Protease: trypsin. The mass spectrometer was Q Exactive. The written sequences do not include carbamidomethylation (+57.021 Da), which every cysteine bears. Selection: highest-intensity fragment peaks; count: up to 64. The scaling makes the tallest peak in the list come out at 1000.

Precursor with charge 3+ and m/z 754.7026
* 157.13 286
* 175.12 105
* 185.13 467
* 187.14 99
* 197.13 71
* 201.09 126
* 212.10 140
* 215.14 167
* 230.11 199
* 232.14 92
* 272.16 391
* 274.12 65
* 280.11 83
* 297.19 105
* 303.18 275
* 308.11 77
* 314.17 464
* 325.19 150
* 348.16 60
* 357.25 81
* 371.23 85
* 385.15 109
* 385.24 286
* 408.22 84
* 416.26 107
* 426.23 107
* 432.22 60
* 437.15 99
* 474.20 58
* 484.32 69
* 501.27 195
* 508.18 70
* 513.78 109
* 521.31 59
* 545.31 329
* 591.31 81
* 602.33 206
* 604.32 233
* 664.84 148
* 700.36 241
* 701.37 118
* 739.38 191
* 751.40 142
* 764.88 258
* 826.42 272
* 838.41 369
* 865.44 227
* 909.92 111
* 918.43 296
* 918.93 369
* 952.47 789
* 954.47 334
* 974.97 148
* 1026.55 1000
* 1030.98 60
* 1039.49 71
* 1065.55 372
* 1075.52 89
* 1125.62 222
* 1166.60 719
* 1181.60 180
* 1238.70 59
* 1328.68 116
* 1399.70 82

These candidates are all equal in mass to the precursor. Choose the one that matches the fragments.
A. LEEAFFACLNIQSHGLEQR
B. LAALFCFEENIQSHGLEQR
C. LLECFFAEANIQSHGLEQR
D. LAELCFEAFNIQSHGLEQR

Candidate D: LAELCFEAFNIQSHGLEQR. b and y ions that find a matching peak: 10 for A, 13 for B, 10 for C and 21 for D.

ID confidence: firm, 99%
Annotated peaks: 157.13 (a(2)), 175.12 (y(1)), 185.13 (b(2)), 201.09 (AE internal), 274.12 (LC internal), 280.11 (CF-CO internal), 303.18 (y(2)), 308.11 (CF internal), 314.17 (b(3)), 348.16 (FEA internal), 432.22 (y(3)), 437.15 (CFE internal), 474.20 (AELC internal), 508.18 (CFEA internal), 545.31 (y(4)), 591.31 (y(10) 2+), 602.33 (y(5)), 664.84 (y(11) 2+), 700.36 (y(12) 2+), 739.38 (y(6)), 764.88 (y(13) 2+), 826.42 (y(7)), 838.41 (y(14) 2+), 909.92 (y(15)-NH3 2+), 918.43 (y(15) 2+), 918.93 (y(15) 2+ isotope), 954.47 (y(8)), 974.97 (y(16) 2+), 1030.98 (y(17)-NH3 2+), 1039.49 (y(17) 2+), 1181.60 (y(10)), 1328.68 (y(11)), 1399.70 (y(12))
Likely interfering peptide: GATITLSNFGMIAGR, 2+, precursor 754.90. Ions: 230.11 (b(3)), 232.14 (y(2)), 416.26 (y(4)), 604.32 (y(6)), 751.40 (y(7)), 865.44 (y(8)), 952.47 (y(9)), 1065.55 (y(10)), 1166.60 (y(11))